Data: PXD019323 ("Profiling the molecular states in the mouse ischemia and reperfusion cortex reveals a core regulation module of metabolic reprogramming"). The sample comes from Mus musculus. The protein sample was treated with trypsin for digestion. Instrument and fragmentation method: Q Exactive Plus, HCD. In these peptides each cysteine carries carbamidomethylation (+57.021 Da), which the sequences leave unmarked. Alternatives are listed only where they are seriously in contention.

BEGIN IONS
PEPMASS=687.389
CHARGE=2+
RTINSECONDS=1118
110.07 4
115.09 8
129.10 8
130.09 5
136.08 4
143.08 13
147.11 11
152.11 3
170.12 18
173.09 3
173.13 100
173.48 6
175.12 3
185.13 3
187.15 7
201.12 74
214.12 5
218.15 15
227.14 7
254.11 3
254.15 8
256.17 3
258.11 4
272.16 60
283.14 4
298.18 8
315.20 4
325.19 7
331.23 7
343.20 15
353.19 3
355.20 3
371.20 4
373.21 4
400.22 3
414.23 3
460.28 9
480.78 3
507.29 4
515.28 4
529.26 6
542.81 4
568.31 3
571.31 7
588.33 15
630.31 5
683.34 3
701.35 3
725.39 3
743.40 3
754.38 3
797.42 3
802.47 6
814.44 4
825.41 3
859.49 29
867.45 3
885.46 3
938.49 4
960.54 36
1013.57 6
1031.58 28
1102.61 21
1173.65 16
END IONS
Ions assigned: 115.09 internal AA-CO, 129.10 y1-H2O, 130.09 y1-NH3, 143.08 internal AA, 147.11 y1, 173.09 internal AT, 173.13 a2, 185.13 internal LA, 201.12 b2, 214.12 internal AAA, 218.15 y2, 254.15 b3-H2O, 256.17 internal LAA, 258.11 internal QE, 272.16 b3, 315.20 a4, 325.19 b4-H2O, 331.23 y3, 343.20 b4, 353.19 internal QEL-H2O, 355.20 internal TGK(hib)-H2O, 371.20 internal QEL, 373.21 internal TGK(hib), 400.22 internal GK(hib)Q, 414.23 b5, 460.28 y4, 480.78 y8²⁺, 507.29 y9-H2O²⁺, 515.28 b6, 529.26 internal GK(hib)QE, 542.81 y10-H2O²⁺, 571.31 y5-NH3, 588.33 y5, 802.47 y6, 859.49 y7, 960.54 y8, 1013.57 y9-H2O, 1031.58 y9, 1102.61 y10, 1173.65 y11
Top candidate: SLAAATGK(hib)QELAK [high, 90%]
Modified residues: hydroxyisobutyrylation on K8; Chemical formula: C59H104N16O21; Cleavages seen: 11 of 12; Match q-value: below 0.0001; Protein match: Somatostatin (Sst, P60041); Residues: 38-50; Protein's organism: Mus musculus; Measured neutral mass: 1372.763 Da